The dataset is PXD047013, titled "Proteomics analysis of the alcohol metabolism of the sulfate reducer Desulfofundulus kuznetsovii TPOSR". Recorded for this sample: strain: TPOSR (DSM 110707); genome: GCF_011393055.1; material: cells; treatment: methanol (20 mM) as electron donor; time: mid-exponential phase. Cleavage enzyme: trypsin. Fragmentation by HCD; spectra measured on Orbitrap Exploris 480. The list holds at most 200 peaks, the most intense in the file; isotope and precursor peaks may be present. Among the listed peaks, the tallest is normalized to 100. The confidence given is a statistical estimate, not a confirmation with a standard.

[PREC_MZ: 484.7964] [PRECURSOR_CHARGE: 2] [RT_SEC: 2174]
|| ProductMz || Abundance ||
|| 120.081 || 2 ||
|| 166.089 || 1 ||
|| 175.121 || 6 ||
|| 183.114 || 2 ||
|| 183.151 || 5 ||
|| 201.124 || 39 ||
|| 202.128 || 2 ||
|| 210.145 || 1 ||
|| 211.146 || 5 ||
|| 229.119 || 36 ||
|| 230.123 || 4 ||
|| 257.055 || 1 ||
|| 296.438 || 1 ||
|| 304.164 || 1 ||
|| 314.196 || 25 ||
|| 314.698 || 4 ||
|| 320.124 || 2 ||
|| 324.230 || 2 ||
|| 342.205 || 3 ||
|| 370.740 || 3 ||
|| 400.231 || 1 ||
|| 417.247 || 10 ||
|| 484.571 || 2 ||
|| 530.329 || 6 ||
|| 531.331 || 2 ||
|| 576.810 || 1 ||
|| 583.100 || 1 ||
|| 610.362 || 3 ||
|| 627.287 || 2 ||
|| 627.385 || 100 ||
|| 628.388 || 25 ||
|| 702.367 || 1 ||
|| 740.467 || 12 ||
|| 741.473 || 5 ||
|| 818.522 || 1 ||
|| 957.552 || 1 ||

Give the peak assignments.
y1 at 175.121, int. LP-CO at 183.151, a2 at 201.124, a2 iso1 at 202.128, int. LP at 211.146, b2 at 229.119, b2 iso1 at 230.123, y2 at 304.164, y5++ at 314.196, y5++ iso1 at 314.698, int. LLP at 324.230, b3 at 342.205, y6++ at 370.740, y3 at 417.247, y4 at 530.329, y4 iso1 at 531.331, y5-NH3 at 610.362, y5 at 627.385, y5 iso1 at 628.388, y6 at 740.467, y6 iso1 at 741.473

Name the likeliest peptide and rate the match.
1. DLLPILER (secure, 99%)

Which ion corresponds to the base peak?
You are looking at y5 at m/z 627.385, which corresponds to the last 5 residues (PILER), charge 1+.

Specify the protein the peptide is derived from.
Chaperonin GroEL (groL, A0A6N7INE3, Desulfofundulus thermobenzoicus), residues 231 to 238; number of other genes with the same peptide: 1.

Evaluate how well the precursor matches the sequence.
Calculated m/z: 484.7924; error: +8.3 ppm.

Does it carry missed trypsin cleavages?
None.